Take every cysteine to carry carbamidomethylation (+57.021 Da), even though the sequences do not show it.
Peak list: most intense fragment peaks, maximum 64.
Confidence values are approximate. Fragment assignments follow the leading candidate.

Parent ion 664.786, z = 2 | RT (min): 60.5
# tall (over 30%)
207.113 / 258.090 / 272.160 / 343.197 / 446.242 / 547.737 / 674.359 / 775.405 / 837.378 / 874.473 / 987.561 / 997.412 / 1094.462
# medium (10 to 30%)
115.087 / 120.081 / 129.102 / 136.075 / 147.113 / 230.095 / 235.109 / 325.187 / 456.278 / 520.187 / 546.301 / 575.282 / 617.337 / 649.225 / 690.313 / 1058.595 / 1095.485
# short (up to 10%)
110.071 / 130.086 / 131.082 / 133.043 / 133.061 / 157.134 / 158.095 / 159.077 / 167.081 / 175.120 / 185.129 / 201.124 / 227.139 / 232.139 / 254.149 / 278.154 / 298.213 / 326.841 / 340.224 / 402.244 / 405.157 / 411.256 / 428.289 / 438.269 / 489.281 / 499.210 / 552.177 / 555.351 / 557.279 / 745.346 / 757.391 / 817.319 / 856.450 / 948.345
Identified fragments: y1 147.113, y2 278.154, y4 446.242, y5 575.282, y6 690.313, y7 837.378, y8 997.412, y8++ 499.210, y9 1094.462, y9++ 547.737, b2 235.109, y1-H2O 129.102, y1-NH3 130.086, y5-H2O 557.279, a2 207.113, int(FPC) 405.157, int(PCFD) 520.187, int(CFDE) 552.177, int(PCFDE) 649.225, imm. F 120.081, imm. C(cam) 133.043
Best candidate: SFPCFDEPAMK
Certainty: 0.99
Chemical formula: C59H85N13O18S2
Calculated mass: 1327.5577 Da
Share of listed intensity explained: 39%
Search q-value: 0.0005
Organism: Homo sapiens
Order not shown by the fragments: S1-F2, P8-A9
Probable second peptide in the scan: SALALVTGAGSGIGR, charge 2, m/z 665.38; its peaks: b2 159.077, y1 175.120, y2 232.139, b3 272.160, b4 343.197, y4 402.244, b5 456.278, y5 489.281, y6 546.301, b6 555.351, y7 617.337, y8 674.359, y9 775.405, y10 874.473, y11 987.561, y12 1058.595

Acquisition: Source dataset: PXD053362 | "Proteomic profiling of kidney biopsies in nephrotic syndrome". Species: Homo sapiens. Kidney biopsies from children and adults with idiopathic nephrotic syndrome, classified as minimal change disease or focal segmental glomerulosclerosis across three age groups, were laser-microdissected into glomeruli and tubulointerstitium and analysed by label-free proteomics. The aim was to find proteomic patterns related to histological pattern and age. Sample conditions: material: laser-microdissected kidney biopsy tissue (FFPE); clinical group: idiopathic nephrotic syndrome. Digest: trypsin. Measured on Orbitrap Exploris 480 (HCD).